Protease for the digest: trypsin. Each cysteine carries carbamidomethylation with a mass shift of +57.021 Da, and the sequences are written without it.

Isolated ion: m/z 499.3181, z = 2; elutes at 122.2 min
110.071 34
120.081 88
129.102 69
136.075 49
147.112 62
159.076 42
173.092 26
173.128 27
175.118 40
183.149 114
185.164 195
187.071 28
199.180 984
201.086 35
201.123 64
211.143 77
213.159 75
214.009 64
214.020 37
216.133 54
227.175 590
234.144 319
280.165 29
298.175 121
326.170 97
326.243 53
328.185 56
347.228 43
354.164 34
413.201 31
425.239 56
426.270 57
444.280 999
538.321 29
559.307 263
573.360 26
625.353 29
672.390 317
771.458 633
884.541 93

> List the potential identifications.
LLVIDPISK, 0.99

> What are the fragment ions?
147.112 y1; 234.144 y2; 347.228 y3; 444.280 y4; 559.307 y5; 672.390 y6; 771.458 y7; 884.541 y8; 227.175 b2; 326.243 b3; 129.102 y1-H2O; 216.133 y2-H2O; 426.270 y4-H2O; 328.185 y6-NH3++; 199.180 a2; 173.128 internal-IS-CO; 183.149 internal-PI-CO; 185.164 internal-LV-CO; 201.123 internal-IS; 211.143 internal-PI; 213.159 internal-LV; 280.165 internal-PIS-H2O; 298.175 internal-PIS; 326.170 internal-IDP; 413.201 internal-DPIS; 425.239 internal-VIDP

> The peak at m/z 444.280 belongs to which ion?
m/z 444.280 represents y4, namely the last 4 residues (PISK), charge 1+.

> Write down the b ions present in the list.
b2 and b3.

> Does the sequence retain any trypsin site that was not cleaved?
Missed sites: 0.

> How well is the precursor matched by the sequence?
The calculated m/z equals 499.3182; accordingly, the error equals -0.3 ppm.